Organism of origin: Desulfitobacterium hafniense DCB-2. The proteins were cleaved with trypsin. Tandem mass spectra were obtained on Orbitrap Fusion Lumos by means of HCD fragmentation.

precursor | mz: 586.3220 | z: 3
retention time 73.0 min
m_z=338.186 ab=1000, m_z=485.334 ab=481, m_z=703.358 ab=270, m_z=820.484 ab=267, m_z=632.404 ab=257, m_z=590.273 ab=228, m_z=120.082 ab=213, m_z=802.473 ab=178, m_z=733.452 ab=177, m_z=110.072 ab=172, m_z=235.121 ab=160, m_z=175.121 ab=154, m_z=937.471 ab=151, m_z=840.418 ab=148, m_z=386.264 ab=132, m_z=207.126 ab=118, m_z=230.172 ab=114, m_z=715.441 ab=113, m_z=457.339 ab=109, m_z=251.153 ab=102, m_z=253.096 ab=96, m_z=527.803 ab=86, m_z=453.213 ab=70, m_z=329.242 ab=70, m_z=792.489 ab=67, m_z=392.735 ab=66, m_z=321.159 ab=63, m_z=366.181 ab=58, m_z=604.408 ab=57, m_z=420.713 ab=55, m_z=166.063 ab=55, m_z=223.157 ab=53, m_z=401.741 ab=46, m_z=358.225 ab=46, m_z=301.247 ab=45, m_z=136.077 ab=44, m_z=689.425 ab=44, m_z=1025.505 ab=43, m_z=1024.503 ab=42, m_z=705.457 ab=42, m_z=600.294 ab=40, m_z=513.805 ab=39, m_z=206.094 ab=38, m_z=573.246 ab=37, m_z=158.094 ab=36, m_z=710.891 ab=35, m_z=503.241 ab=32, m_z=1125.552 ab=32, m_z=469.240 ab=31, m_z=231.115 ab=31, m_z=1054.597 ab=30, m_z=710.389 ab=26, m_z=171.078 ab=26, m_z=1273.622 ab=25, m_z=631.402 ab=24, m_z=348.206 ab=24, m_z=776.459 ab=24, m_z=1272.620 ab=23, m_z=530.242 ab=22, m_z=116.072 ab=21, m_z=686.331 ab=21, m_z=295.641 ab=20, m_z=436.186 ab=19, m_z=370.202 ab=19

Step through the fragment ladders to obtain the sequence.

Precursor m/z 586.3220, charge 3+, neutral mass 1755.944 Da.

Take water plus a proton (19.018) as the start and read the y series from the C-terminus:
y1 175.121: +156.103 = R
y2 338.186: +163.065 = Y
y3 453.213: +115.027 = D
y4 590.273: +137.060 = H
y5 703.358: +113.085 = L/I
y6 840.418: +137.060 = H
y7 937.471: +97.053 = P
y8 1024.503: +87.032 = S
y9 1125.552: +101.049 = T
y10 1272.620: +147.068 = F
Interval from the last y ion to the full peptide (MH+): 484.33 = a mass that would fit R + V, after taking off the terminal +229.16

b ladder as read from the N-terminus, with a proton (1.007) as the base:
b1 329.242: +328.235 = V with the terminal +229.16
b2 386.264: +57.022 = G
b3 485.334: +99.070 = V
b4 632.404: +147.070 = F
b5 733.452: +101.048 = T
b6 820.484: +87.032 = S
b8 1054.597: +234.113 = a mass that would fit A + Y, or F + S, or H + P

The spectrum is assigned to [+229.1629]-VGVFTSPHLHDYR, calculated mass 1755.926 Da. The ladders do not distinguish L from I.

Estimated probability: 0.99
Interpreted peaks:
H immonium 110.072
F immonium 120.082
Y immonium 136.077
y(1)-NH3 158.094
y(1) 175.121
int(PH-CO) 207.126
int(HL-CO) 223.157
cleaved tag 230.172
int(PH) 235.121
int(HL) 251.153
int(HD) 253.096
y(4)(2+) 295.641
a(1) 301.247
y(2)-NH3 321.159
b(1) 329.242
y(2) 338.186
int(PHL) 348.206
int(LHD) 366.181
b(2) 386.264
y(6)(2+) 420.713
y(3)-NH3 436.186
y(3) 453.213
a(3) 457.339
y(7)(2+) 469.240
b(3) 485.334
int(HLHD) 503.241
b(8)(2+) 527.803
y(4)-NH3 573.246
y(4) 590.273
int(PHLHD) 600.294
a(4) 604.408
b(4) 632.404
y(5)-NH3 686.331
y(5) 703.358
a(5) 705.457
b(11)(2+) 710.389
b(11)(2+) M+1 710.891
b(5)-H2O 715.441
b(5) 733.452
a(6) 792.489
b(6)-H2O 802.473
b(6) 820.484
y(6) 840.418
y(7) 937.471
y(8) 1024.503
y(8) M+1 1025.505
b(8) 1054.597
y(9) 1125.552
y(10) 1272.620
y(10) M+1 1273.622